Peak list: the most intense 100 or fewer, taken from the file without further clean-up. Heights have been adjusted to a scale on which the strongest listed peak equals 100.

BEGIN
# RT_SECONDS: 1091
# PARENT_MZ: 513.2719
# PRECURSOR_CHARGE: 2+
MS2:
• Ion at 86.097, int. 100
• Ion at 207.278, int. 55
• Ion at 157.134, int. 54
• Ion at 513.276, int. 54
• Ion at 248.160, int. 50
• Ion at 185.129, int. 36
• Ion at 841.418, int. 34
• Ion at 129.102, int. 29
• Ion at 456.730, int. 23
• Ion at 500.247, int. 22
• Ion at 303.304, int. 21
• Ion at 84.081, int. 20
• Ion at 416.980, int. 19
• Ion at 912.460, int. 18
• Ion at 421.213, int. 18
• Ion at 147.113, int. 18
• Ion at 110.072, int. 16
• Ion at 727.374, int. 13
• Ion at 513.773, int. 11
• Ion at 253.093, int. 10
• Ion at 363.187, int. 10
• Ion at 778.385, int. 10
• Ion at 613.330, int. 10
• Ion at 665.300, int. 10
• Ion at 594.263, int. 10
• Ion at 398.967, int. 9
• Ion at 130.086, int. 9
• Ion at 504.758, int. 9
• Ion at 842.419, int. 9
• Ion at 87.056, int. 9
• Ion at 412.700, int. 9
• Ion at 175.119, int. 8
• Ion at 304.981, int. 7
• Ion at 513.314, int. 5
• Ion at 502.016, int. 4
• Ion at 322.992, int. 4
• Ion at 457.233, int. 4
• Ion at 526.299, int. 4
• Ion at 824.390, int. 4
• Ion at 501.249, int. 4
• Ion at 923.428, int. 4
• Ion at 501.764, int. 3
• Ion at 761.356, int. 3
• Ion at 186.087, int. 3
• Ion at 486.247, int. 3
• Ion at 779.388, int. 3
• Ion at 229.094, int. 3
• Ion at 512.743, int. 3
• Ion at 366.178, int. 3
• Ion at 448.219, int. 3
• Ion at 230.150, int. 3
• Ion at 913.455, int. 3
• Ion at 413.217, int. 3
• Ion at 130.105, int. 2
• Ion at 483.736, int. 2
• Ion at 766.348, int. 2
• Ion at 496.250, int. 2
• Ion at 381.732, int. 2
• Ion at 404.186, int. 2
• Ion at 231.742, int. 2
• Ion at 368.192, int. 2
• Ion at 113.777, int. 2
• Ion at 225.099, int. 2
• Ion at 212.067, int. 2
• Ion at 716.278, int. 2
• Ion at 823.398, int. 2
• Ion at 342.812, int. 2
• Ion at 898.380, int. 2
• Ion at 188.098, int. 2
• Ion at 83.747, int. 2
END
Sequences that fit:
1. LANNLHDTK | 99%
Calculated mass: 1024.5302 Da | Precursor mass error: -0.9 ppm | Cleavages seen: 8 of 8 | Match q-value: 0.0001 | Source protein: Kinesin-like protein KIF20B (Kif20b, Q80WE4) | Measured neutral mass: 1024.529 Da | Stretches of unproven order: none
Fragment assignments:
ion	m/z
Imm-L/I	86.10
a2	157.13
precursor²⁺	513.28
y2	248.16
b2	185.13
y7	841.42
y1-H2O	129.10
y8²⁺	456.73
y4	500.25
Imm-K-NH3	84.08
y8	912.46
y7²⁺	421.21
y1	147.11
Imm-H	110.07
y6	727.37
int. HD	253.09
y3	363.19
b7	778.39
y5	613.33
y1-NH3	130.09
precursor-NH3²⁺	504.76
y7 M+1	842.42
Imm-N	87.06
y7-NH3²⁺	412.70
y8²⁺ M+1	457.23
b5	526.30
y7-NH3	824.39
y4 M+1	501.25
b7-NH3	761.36
int. AN	186.09
b7 M+1	779.39
int. NN	229.09
int. LHD	366.18
y8-NH3²⁺	448.22
y2-H2O	230.15
y8 M+1	913.46
b4	413.22
y1-H2O M+1	130.11
int. HD-CO	225.10

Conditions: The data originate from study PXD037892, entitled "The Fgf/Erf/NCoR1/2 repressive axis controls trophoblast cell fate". Biological source: Mus musculus. The sample: strain: TSGFP trophoblast stem cell line; material: trophoblast stem cells; genotype: Tbl1x-3xFlag overexpression; treatment: PD0325901; dose: 3 µM; extract: anti-FLAG co-immunoprecipitation of nuclear extract, on-bead digest; method: Q Exactive HF. The digestion used trypsin. These are HCD spectra.